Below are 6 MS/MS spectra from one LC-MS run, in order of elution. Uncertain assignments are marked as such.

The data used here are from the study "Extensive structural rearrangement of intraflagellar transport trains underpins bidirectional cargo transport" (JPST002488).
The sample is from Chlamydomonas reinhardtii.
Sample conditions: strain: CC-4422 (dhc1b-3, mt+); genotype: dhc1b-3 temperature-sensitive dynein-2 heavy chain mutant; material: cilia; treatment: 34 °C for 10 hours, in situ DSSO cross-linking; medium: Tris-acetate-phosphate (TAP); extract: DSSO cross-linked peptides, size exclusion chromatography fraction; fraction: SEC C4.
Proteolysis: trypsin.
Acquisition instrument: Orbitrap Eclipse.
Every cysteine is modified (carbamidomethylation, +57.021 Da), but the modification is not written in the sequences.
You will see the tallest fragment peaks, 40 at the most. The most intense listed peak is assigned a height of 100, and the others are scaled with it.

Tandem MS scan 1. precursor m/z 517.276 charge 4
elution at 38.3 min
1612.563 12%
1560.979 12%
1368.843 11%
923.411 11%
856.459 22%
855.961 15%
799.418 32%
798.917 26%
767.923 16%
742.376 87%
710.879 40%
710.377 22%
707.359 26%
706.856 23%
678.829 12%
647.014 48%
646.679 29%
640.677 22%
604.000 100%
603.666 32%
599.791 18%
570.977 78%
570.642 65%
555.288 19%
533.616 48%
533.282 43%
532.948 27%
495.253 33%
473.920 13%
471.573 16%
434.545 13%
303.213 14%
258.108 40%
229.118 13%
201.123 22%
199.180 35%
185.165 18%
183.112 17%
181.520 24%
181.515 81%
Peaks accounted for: 258.108 b3+; 303.213 y2+; 471.573 y11+++; 495.253 y12+++; 532.948 y13+++; 533.282 y13+++ isotope; 533.616 y13+++ 2nd isotope; 570.642 y14+++; 570.977 y14+++ isotope; 599.791 y9++; 603.666 y15+++; 646.679 y16+++; 647.014 y16+++ isotope; 706.856 y11++; 707.359 y11++ isotope; 710.377 b13-H2O++; 742.376 y12++; 798.917 y13++; 799.418 y13++ isotope
Interpretation: GAEVLIALTHM[+15.9949]REPNDRK
ID confidence: highly likely

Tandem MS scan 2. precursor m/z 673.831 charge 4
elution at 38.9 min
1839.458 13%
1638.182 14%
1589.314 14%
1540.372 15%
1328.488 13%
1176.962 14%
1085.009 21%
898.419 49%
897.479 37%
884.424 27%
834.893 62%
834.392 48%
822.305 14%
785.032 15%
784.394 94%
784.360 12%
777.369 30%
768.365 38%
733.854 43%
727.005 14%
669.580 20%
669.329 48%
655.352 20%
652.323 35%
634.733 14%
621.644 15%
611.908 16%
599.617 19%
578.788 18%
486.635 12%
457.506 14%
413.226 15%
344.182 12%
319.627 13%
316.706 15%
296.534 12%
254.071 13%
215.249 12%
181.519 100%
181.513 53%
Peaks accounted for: 413.226 y3+; 578.788 b10++; 652.323 b11++; 655.352 y5+; 669.329 p-H2O++++; 669.580 p-NH3++++; 733.854 b12++; 768.365 b13-H2O++; 777.369 b13++; 784.394 y6+; 834.392 b14++; 834.893 b14++ isotope; 897.479 y7+; 898.419 b15++
Interpretation: ERATQEGLRDFYSNQIEELHTR
ID confidence: highly likely

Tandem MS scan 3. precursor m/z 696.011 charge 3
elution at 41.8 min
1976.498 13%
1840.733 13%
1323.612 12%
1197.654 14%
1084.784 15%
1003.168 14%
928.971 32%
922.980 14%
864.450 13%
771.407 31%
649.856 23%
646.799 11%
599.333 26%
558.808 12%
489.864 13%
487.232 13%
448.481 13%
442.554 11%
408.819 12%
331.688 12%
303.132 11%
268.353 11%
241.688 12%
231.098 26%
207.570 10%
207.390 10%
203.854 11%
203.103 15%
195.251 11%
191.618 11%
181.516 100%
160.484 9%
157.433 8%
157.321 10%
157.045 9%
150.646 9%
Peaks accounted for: 203.103 a2+; 231.098 b2+; 599.333 y11++; 649.856 y12++; 771.407 y14++; 1197.654 y11+
Interpretation: TEENAGWTPGGKVQDDLLR
ID confidence: about even

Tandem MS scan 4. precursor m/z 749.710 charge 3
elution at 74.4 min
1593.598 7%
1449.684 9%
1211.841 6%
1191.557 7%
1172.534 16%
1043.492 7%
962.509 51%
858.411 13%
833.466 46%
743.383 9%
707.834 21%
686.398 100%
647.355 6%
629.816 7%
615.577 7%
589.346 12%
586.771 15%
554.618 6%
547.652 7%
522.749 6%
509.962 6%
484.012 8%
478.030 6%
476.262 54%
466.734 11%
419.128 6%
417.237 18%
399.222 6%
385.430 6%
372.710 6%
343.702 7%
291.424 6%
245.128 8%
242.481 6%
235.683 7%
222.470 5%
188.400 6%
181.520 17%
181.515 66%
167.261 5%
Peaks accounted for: 245.128 FP internal; 343.702 y6++; 417.237 y7++; 476.262 y4+; 586.771 b11++; 589.346 y5+; 686.398 y6+; 707.834 b13++; 743.383 b7+; 833.466 y7+; 858.411 b8+; 962.509 y8+; 1043.492 b10+; 1172.534 b11+
Interpretation: SGGKWNLDGQELEFPLPFGR
ID confidence: highly likely

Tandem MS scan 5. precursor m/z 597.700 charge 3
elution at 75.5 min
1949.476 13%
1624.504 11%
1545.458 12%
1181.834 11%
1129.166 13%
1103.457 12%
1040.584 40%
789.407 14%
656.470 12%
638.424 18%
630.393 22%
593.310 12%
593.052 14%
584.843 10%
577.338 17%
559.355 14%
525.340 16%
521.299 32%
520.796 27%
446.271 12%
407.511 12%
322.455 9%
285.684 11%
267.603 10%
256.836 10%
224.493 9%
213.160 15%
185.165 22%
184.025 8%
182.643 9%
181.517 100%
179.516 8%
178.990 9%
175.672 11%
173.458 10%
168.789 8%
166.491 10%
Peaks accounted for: 185.165 a2+; 213.160 b2+; 446.271 y4+; 520.796 y10++; 521.299 y10++ isotope; 525.340 b6+; 559.355 y5+; 577.338 y11++; 630.393 y6+; 638.424 b7+; 1040.584 y10+
Interpretation: VLAGIALLPQGQALLASR
ID confidence: highly likely

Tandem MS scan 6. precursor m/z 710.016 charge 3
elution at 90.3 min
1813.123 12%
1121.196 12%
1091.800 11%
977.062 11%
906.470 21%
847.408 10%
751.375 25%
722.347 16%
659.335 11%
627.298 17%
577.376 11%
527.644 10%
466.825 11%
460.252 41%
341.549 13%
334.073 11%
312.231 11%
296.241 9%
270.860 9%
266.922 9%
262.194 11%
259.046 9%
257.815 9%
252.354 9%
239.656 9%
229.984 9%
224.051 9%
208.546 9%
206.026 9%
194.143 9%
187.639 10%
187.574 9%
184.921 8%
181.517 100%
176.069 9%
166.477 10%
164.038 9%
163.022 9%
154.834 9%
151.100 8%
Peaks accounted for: 460.252 y4+; 627.298 b6+; 659.335 y11++; 722.347 y6+; 751.375 y13++; 906.470 y8+
Interpretation: VDDPSLPSPWQALFDPTSR
ID confidence: highly likely